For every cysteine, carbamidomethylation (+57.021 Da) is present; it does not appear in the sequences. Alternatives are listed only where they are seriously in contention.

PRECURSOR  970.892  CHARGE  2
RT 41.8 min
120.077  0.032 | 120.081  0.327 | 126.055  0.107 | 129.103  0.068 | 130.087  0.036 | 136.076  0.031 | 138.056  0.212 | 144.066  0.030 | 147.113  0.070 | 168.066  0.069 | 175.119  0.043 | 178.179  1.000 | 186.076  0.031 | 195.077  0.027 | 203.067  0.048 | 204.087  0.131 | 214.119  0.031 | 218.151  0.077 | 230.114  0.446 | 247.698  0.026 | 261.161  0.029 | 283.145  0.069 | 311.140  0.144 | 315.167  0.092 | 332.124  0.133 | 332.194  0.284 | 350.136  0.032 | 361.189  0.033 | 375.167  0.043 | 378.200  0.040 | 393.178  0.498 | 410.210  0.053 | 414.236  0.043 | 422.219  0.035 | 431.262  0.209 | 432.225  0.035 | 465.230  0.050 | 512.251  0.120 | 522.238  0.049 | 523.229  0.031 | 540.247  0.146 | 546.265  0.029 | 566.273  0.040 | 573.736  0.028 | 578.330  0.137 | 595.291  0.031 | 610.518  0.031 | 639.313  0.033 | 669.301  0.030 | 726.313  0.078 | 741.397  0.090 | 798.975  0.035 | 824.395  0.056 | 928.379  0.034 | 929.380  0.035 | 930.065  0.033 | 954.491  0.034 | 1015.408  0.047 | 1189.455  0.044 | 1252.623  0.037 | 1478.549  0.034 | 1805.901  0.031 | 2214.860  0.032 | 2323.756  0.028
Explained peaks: 120.081: immonium F, 332.124: b3-H2O, 726.313: y7, 147.113: y1, 129.103: y1-H2O, 465.230: y5, 203.067: b2, 1015.408: y10, 1189.455: y12, 566.273: y6, 378.200: y4, 130.087: y1-NH3, 929.380: y9 isotope, 928.379: y9, 1478.549: y15, 350.136: b3
First choice: DSFIDSSSSSSN[+0.9840]CTSGSSK, fairly high
Elemental formula: C74H117N21O38S | Theoretical neutral mass: 1939.7589 Da | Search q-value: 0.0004 | From protein: Ataxin-2 (Atxn2, O70305) | Location: 811-829

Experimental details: Sample conditions: organism: Mus musculus; material: brain; treatment: fucosidase. The sample was digested using trypsin. The instrument in this experiment was Orbitrap Fusion Lumos; ions were fragmented by HCD.